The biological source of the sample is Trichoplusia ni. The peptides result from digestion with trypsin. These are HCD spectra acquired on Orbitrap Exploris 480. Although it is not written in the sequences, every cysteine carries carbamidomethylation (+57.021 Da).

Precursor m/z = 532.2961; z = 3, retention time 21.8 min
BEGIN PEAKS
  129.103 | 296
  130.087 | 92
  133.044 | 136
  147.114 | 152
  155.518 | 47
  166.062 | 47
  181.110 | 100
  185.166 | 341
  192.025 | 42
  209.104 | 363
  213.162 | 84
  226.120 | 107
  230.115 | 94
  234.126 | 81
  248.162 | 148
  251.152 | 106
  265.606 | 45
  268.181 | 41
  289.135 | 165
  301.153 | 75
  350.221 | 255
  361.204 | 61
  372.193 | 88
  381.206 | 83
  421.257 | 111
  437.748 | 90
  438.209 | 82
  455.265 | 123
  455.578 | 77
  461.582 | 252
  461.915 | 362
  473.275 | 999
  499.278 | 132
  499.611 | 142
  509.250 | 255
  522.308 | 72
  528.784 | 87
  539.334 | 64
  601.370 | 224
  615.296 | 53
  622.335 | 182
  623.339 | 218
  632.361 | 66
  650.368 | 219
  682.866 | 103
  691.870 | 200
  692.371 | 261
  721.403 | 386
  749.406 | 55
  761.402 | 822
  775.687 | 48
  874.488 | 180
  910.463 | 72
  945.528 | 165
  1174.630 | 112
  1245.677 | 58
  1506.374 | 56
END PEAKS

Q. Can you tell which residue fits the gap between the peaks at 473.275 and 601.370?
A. A gap of 128.095 fits lysine (K), residue mass 128.095.

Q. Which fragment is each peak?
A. [(129.103, "y1-H2O"), (130.087, "y1-NH3"), (133.044, "imm C(cam)"), (147.114, "y1"), (181.110, "internal HA-CO"), (185.166, "a2"), (209.104, "internal HA"), (213.162, "b2"), (226.120, "internal PQ"), (230.115, "internal TQ"), (248.162, "y2"), (251.152, "internal LH"), (289.135, "internal CK"), (301.153, "internal ATQ"), (350.221, "b3"), (361.204, "b7(2+)"), (372.193, "internal ATQA"), (381.206, "y6(2+)"), (421.257, "b4"), (437.748, "y7(2+)"), (438.209, "internal HATQ"), (455.265, "y4-H2O"), (461.582, "y12(3+)"), (461.915, "y12(3+) isotope"), (473.275, "y4"), (499.278, "y13(3+)"), (499.611, "y13(3+) isotope"), (522.308, "b5"), (528.784, "y9-NH3(2+)"), (601.370, "y5"), (623.339, "y11(2+)"), (632.361, "b6-H2O"), (650.368, "b6"), (682.866, "y12-H2O(2+)"), (691.870, "y12(2+)"), (692.371, "y12(2+) isotope"), (721.403, "b7"), (761.402, "y6"), (874.488, "y7"), (945.528, "y8"), (1174.630, "y10"), (1245.677, "y11")]

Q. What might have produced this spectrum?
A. VLHATQAICKPQTK (99%)